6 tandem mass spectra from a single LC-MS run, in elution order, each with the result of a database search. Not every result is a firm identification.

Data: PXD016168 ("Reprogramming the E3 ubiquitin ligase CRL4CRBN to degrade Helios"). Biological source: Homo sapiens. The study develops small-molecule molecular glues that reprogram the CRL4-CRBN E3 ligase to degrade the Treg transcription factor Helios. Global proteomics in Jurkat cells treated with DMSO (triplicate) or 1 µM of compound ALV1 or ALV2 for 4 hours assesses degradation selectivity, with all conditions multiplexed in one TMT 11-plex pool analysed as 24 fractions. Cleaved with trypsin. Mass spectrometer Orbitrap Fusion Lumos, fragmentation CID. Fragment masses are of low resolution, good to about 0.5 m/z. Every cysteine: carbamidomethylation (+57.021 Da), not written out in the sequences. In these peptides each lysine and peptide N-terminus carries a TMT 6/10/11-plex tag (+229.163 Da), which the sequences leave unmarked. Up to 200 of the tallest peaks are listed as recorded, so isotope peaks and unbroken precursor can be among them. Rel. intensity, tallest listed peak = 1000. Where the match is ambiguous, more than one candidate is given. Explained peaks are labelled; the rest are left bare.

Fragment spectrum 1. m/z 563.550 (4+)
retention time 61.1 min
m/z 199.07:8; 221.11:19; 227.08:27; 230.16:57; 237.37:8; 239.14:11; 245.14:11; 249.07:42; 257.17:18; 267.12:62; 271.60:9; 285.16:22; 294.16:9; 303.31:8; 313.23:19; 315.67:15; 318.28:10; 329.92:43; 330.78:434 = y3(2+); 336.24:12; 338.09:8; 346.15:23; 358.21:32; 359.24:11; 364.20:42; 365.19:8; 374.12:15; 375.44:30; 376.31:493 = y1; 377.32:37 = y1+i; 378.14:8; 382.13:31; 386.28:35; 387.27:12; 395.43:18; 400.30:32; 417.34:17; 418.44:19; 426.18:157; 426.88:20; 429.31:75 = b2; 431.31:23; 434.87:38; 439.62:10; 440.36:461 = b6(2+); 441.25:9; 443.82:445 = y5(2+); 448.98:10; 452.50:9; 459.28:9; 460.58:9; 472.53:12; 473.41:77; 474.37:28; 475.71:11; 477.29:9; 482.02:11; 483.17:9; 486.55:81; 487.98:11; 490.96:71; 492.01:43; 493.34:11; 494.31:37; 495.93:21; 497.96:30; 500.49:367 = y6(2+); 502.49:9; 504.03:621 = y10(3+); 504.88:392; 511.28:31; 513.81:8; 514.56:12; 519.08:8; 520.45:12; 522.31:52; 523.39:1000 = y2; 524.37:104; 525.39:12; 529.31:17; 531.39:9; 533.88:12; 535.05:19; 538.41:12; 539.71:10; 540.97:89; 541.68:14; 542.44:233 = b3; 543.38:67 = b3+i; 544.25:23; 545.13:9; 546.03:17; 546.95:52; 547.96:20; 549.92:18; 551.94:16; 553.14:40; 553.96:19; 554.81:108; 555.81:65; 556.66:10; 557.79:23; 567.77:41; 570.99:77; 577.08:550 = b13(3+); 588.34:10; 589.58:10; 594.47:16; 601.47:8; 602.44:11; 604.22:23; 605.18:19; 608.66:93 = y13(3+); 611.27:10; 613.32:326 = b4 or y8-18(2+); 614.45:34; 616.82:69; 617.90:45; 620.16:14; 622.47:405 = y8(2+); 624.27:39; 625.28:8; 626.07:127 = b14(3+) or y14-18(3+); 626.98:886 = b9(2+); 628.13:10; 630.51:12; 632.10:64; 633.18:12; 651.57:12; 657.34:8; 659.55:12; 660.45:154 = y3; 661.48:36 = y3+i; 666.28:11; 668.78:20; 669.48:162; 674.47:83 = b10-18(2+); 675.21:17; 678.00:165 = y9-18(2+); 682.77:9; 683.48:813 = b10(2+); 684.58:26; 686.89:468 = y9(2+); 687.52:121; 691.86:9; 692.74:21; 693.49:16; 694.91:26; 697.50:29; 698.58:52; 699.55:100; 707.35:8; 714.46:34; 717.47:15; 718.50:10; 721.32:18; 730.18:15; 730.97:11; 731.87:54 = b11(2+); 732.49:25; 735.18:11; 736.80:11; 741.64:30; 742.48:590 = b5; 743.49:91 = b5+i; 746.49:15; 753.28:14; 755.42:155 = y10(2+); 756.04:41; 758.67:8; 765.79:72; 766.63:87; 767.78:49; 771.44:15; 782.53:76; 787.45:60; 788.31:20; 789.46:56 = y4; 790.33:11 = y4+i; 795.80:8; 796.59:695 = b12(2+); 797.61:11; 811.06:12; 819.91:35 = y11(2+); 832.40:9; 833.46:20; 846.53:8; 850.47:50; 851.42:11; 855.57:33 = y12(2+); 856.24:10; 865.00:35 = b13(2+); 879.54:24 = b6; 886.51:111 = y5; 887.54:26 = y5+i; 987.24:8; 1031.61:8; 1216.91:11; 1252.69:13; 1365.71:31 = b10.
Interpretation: QALAEHEDELPEHFK
Match confidence: 99%
Modifications: only the fixed ones; Backbone bonds with an ion: 12 of 14; Protein match: Lysine-specific demethylase PHF2 (PHF2, O75151); Taxon: Homo sapiens; Observed mass: 2250.171 Da

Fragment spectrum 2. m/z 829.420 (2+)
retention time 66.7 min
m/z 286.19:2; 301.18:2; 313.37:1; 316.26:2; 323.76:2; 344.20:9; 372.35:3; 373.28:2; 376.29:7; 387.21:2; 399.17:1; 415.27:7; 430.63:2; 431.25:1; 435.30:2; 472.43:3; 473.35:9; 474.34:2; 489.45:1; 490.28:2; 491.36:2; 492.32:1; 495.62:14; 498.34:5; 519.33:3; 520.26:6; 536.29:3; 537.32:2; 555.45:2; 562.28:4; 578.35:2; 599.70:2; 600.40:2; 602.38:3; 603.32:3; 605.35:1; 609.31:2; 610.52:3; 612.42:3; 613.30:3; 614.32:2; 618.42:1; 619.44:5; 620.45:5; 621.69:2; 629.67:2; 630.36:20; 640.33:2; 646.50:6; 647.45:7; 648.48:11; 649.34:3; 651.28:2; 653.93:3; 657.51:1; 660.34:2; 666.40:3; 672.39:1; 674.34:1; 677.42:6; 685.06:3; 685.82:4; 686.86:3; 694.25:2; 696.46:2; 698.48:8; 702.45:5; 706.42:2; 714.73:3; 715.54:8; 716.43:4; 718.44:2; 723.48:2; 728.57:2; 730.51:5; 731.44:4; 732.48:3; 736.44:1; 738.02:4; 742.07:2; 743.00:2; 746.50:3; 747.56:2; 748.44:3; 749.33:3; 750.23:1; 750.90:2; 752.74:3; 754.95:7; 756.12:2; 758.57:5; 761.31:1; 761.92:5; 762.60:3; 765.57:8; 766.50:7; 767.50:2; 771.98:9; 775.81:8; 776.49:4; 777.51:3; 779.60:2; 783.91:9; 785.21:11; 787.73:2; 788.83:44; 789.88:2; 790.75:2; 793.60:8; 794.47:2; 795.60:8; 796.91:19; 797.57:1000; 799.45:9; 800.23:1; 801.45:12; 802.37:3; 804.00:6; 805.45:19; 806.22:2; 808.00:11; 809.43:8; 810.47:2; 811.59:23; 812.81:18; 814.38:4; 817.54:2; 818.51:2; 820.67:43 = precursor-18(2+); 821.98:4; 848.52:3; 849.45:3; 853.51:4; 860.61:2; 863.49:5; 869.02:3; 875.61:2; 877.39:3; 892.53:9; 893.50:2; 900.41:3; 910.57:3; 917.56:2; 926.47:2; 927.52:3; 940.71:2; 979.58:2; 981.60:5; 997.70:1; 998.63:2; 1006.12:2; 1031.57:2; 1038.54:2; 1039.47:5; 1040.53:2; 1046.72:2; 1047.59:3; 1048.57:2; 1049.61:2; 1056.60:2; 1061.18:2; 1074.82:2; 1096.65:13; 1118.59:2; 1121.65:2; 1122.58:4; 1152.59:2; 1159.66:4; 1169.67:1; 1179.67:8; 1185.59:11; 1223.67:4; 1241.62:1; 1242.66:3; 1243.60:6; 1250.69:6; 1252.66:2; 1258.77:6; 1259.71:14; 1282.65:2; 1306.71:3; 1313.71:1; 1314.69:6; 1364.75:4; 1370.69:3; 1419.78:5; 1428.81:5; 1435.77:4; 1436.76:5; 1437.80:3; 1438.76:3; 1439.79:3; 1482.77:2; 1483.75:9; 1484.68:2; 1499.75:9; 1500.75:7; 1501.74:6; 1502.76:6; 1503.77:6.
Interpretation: NAM[Oxidation]GFSQGGQFLR
Match confidence: 60%
Observed mass: 1656.825 Da

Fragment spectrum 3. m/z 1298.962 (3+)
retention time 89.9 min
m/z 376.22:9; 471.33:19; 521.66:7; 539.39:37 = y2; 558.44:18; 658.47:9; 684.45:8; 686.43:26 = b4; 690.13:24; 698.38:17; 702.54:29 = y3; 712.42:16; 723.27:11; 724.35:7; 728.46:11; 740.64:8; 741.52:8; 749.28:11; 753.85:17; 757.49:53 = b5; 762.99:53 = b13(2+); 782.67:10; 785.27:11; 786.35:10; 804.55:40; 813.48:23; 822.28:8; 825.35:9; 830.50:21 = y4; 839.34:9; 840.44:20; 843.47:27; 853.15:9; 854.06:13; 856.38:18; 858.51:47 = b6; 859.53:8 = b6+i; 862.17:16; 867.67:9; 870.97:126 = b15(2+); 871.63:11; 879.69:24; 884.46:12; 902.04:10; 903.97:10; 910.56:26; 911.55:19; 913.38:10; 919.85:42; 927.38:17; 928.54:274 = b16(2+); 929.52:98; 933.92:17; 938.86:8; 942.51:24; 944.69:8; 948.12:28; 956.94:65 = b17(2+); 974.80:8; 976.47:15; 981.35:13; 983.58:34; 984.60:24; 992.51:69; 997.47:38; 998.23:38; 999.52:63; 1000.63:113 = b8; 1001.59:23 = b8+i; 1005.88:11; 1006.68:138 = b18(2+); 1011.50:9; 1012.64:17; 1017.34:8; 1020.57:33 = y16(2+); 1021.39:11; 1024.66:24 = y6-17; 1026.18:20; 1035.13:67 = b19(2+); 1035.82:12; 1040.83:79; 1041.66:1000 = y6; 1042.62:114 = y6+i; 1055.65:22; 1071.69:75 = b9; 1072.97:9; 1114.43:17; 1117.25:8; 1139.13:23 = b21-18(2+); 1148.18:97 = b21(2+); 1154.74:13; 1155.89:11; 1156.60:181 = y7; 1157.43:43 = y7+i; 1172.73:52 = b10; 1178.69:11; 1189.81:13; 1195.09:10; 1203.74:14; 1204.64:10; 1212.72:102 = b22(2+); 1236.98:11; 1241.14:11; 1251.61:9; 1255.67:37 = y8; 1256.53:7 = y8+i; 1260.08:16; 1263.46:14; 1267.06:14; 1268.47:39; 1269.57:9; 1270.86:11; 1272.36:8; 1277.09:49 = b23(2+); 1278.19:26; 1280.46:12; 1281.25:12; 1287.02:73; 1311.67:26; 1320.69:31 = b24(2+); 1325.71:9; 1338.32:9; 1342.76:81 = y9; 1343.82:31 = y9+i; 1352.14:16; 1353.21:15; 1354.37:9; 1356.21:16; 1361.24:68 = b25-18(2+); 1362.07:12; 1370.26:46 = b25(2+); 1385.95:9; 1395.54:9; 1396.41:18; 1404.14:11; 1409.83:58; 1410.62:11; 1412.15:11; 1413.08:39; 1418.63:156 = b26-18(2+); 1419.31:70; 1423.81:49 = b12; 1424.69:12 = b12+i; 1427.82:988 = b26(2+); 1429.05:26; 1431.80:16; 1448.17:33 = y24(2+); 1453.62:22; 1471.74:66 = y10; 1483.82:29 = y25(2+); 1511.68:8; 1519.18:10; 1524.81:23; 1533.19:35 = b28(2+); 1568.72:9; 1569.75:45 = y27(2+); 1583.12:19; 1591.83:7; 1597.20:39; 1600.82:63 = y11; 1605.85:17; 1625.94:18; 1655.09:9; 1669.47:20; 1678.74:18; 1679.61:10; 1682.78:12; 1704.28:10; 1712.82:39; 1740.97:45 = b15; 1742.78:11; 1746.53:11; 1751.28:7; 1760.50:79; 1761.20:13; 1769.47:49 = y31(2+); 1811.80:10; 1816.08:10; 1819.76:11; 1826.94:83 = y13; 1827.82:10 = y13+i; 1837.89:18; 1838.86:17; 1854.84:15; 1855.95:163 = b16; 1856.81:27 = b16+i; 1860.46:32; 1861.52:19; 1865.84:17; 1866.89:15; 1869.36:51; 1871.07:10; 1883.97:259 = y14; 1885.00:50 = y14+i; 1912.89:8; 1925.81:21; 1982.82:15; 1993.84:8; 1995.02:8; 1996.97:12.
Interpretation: QLSQATAAATNHTTDN[Deamidated]GVGPEEESVDPNQYYK
Match confidence: 98%
Modifications: deamidation on N16; Backbone bonds with an ion: 24 of 31; Protein match: Lysine--tRNA ligase (KARS1, Q15046); Taxon: Homo sapiens; Observed mass: 3893.864 Da

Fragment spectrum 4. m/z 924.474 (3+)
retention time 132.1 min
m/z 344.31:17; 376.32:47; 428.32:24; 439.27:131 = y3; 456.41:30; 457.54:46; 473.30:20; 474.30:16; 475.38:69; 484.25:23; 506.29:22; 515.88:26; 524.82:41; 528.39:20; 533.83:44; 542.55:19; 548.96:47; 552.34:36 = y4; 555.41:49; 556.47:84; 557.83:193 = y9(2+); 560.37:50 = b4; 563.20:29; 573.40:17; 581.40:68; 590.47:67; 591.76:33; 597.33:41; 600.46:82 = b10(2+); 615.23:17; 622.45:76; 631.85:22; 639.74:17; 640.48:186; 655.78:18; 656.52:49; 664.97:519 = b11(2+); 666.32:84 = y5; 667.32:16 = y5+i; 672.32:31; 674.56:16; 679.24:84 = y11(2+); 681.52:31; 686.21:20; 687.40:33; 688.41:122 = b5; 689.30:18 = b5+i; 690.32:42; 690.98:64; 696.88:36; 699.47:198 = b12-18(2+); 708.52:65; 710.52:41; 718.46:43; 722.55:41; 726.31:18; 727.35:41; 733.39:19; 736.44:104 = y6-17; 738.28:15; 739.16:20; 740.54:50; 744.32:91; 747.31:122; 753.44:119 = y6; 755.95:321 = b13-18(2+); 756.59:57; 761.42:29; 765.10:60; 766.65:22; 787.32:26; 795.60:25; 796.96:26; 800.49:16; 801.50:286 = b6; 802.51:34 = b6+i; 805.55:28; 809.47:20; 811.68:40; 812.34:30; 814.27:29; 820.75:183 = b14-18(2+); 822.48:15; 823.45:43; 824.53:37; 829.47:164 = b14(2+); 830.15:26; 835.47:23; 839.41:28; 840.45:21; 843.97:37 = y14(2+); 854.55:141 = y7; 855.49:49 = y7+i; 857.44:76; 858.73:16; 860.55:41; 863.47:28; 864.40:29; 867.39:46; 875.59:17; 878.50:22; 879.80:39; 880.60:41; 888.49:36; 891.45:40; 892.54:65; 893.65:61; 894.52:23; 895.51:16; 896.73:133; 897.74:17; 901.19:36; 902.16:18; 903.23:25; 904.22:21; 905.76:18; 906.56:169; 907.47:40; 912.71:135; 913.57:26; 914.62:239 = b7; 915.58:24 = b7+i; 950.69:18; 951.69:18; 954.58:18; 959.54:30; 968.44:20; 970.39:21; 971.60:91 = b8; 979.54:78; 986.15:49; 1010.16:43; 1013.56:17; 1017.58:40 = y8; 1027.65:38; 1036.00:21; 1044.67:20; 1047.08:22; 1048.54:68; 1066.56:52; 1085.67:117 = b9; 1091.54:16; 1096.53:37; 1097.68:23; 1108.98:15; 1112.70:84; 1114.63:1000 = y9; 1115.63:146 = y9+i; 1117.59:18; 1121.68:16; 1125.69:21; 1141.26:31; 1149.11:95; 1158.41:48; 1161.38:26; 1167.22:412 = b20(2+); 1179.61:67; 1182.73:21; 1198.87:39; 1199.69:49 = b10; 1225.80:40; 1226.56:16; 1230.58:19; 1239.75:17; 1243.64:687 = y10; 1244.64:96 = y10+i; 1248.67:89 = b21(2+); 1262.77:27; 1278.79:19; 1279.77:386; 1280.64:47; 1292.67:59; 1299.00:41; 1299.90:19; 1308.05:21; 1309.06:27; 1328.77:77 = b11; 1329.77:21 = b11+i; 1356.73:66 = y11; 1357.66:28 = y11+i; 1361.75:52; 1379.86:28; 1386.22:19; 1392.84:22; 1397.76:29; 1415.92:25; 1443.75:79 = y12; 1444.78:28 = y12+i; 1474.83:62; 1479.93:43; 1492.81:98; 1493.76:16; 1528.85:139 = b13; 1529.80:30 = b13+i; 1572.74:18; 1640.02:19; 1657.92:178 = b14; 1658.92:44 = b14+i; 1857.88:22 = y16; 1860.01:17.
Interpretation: ASTAQILGNNESIEPYTSNIYTR
Match confidence: 99%
Modifications: only the fixed ones; Backbone bonds with an ion: 18 of 22; Protein match: Ribonucleoside-diphosphate reductase large subunit (RRM1, P23921); Taxon: Homo sapiens; Observed mass: 2770.400 Da

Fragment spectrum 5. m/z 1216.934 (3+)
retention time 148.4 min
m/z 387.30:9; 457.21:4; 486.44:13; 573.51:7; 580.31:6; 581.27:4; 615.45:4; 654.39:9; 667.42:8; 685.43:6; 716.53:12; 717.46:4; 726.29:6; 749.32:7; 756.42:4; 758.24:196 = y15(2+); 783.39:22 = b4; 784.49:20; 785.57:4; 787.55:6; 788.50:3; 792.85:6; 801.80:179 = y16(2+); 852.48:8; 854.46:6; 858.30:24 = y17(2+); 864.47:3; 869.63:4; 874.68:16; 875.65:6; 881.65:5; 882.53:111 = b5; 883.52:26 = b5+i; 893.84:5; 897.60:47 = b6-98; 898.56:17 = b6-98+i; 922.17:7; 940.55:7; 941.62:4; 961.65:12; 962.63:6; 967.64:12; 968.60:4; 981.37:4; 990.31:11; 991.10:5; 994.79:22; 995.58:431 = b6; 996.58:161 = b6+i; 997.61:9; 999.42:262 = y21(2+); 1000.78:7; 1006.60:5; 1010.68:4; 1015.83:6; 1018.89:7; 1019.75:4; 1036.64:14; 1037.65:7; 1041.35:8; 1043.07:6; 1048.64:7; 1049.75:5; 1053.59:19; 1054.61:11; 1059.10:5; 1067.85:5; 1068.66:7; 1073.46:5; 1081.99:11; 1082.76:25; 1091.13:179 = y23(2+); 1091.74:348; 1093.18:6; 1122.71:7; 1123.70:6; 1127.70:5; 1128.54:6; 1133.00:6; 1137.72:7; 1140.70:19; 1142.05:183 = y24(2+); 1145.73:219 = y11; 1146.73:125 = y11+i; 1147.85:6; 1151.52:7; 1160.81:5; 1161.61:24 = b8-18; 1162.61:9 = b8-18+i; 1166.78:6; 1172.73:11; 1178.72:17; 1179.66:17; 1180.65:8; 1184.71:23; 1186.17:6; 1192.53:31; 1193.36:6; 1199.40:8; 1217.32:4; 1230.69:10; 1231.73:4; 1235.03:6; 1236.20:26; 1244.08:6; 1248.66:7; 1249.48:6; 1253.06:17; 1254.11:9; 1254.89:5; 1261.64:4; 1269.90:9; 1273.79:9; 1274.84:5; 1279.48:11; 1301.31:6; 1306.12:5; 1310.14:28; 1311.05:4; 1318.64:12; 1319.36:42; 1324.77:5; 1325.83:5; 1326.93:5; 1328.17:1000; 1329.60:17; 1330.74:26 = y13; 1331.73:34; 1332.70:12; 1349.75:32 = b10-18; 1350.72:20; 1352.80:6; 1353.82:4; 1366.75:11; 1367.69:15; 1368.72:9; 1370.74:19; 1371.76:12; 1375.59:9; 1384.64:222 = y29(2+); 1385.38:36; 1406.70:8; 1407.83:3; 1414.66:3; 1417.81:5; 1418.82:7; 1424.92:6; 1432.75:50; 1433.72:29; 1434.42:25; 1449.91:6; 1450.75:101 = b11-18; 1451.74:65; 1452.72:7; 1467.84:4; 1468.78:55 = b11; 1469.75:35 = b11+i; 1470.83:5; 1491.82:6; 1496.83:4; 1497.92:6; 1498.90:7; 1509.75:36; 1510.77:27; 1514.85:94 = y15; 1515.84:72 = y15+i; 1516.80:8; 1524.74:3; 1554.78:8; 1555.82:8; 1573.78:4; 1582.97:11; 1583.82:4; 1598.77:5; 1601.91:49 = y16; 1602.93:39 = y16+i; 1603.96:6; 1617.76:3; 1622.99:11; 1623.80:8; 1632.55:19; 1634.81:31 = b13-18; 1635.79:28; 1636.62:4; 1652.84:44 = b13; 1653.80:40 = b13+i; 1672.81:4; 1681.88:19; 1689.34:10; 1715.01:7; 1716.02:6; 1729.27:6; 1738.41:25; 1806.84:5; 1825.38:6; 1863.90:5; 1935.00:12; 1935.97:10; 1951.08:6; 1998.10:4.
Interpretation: S[Phospho]QEEVLPSSTTPSPGGALSPSGQPSSSATEVVLR
Match confidence: 90%
Modifications: phosphorylation on S1; Backbone bonds with an ion: 11 of 33; Protein match: Bridging integrator 2 (BIN2, Q9UBW5); Taxon: Homo sapiens; Observed mass: 3647.780 Da

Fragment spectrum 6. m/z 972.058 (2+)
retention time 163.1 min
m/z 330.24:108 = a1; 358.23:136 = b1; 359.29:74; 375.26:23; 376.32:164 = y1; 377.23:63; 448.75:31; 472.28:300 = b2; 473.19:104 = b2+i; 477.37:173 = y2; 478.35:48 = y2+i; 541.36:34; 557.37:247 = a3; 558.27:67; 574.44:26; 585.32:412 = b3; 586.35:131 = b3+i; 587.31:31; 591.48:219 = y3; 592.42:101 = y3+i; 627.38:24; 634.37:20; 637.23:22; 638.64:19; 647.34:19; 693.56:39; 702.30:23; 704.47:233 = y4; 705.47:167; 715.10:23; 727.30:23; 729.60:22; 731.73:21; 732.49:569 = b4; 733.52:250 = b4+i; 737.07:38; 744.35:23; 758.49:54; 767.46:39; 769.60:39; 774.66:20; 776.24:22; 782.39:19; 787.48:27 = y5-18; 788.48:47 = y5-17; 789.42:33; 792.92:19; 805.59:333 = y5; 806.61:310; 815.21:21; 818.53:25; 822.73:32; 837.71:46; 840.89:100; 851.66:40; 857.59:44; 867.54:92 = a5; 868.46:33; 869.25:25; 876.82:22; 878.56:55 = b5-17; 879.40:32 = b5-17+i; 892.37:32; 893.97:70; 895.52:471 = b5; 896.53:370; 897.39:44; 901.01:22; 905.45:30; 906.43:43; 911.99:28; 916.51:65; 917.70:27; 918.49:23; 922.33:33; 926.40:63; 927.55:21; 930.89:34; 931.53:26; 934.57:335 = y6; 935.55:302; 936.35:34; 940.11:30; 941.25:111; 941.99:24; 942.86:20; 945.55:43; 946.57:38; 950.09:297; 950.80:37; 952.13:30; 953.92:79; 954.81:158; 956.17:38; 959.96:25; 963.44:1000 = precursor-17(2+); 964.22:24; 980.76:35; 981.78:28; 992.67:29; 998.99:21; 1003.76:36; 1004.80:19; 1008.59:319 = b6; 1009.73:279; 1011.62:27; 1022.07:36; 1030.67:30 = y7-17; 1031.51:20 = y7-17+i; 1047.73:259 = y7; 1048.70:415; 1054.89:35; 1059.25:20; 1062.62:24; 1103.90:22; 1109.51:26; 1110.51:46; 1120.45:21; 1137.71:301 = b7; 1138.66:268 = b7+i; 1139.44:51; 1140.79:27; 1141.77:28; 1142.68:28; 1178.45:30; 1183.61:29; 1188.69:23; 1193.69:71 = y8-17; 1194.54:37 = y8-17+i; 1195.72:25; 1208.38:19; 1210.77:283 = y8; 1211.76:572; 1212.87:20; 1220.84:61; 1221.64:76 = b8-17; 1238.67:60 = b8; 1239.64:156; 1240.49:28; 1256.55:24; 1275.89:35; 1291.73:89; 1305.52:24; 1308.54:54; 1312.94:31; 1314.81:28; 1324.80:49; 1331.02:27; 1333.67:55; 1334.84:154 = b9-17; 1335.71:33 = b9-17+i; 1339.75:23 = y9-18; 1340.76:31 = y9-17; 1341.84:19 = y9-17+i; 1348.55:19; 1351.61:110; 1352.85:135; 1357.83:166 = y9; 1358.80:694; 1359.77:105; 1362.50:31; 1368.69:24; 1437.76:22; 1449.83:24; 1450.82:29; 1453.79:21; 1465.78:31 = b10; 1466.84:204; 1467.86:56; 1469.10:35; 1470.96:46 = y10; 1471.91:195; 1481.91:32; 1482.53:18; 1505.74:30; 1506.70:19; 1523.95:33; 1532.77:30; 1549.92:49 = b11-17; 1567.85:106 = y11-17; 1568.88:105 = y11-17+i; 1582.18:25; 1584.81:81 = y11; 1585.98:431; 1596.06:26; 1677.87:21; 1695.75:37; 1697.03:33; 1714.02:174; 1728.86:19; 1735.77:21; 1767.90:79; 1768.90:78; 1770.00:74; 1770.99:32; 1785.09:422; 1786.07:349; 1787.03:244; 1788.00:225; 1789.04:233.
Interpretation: QNLFYLETLNTK as its M+1 isotope
Match confidence: 99%
Modifications: only the fixed ones; Backbone bonds with an ion: 11 of 11; Protein match: Exportin-6 (XPO6, Q96QU8); Taxon: Homo sapiens; Observed mass: 1942.101 Da (M+1 peak)